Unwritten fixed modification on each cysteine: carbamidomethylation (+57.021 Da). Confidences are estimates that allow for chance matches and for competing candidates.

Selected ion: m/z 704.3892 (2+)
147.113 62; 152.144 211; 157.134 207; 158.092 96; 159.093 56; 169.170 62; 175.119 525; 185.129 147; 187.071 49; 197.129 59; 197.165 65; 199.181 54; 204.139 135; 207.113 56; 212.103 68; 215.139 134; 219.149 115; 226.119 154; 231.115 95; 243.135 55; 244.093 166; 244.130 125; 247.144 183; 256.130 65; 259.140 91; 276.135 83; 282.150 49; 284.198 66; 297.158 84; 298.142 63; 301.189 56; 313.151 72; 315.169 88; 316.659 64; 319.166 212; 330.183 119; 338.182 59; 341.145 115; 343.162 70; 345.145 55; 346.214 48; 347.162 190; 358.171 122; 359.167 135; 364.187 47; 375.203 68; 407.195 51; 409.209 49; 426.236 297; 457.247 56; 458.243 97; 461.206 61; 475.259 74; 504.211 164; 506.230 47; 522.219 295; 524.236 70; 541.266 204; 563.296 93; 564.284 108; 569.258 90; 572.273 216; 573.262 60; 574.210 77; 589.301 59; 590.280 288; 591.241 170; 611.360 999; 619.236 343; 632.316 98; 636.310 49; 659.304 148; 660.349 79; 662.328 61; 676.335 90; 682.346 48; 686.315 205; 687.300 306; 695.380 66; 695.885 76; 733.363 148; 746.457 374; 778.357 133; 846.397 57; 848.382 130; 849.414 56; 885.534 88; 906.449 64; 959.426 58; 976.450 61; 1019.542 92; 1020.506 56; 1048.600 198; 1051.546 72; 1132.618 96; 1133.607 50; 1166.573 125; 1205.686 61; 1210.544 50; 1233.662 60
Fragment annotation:
| m/z | ion |
|---|---|
| 611.36 | y10++ |
| 175.12 | y1 |
| 746.46 | y6 |
| 1048.60 | y8-NH3 |
| 244.09 | b3 |
| 158.09 | y1-NH3 |
| 1132.62 | b10 |
| 1019.54 | b9 |
| 259.14 | y2-NH3 |
| 885.53 | y7-NH3 |
| 315.17 | a4 |
| 695.89 | p-NH3++ |
| 343.16 | b4 |
| 906.45 | b8 |
| 662.33 | b6 |
| 1233.66 | b11 |
| 187.07 | b2 |
| 506.23 | b5 |
Best candidate: ADGVYRPFLLTR
Confidence: near certain
PTMs: none
Calculated mass: 1406.7670 Da
Intensity explained: 27%
Backbone bonds with an ion: 9 of 11
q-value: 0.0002
Neutral mass: 1406.764 Da

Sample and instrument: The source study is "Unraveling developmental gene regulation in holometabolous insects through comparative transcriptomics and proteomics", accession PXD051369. Biological source: Bombyx mori. Experimental condition: material: whole animal; time: egg, freshly laid (white); stage: egg. Proteins were subjected to digestion with trypsin. The peptide ions were fragmented by HCD; the mass spectrometer was Orbitrap Exploris 480.